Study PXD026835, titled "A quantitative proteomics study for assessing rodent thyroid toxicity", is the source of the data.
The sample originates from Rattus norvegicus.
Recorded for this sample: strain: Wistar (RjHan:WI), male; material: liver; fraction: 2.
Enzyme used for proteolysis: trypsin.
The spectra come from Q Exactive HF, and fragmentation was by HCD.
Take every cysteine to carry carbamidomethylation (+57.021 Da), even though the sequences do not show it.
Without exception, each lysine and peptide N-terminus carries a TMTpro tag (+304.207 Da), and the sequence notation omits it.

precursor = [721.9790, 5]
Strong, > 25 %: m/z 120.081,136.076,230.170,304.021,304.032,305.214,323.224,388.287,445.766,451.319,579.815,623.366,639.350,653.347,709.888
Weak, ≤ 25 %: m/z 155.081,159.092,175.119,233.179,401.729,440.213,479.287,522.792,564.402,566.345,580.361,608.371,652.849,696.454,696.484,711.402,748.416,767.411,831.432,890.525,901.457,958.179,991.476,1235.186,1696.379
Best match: GVFHGIENFINEASYMSILGMTPGLGDK
Confidence in the match: probable
Not ruled out: nothing close
Precursor mass error: +0.9 ppm
Backbone bonds with an ion: 11 of 27
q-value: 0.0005
Observed mass: 3604.859 Da
Residues the ladder does not order: G1-F3, H4-G5, I6-E7, N11-E12, A13-T22, P23-L25
Labelled peaks: 120.08 [imm. F], 136.08 [imm. Y], 155.08 [int PG], 305.21 [tag ion], 401.73 [b5++], 440.21 [int PGLGD], 445.77 [y6++], 451.32 [y1], 522.79 [b7++], 566.35 [y2], 579.82 [b8++], 608.37 [b3], 623.37 [y3], 653.35 [b9++], 709.89 [b10++], 831.43 [b12++], 890.53 [y6], 901.46 [b14-H2O++]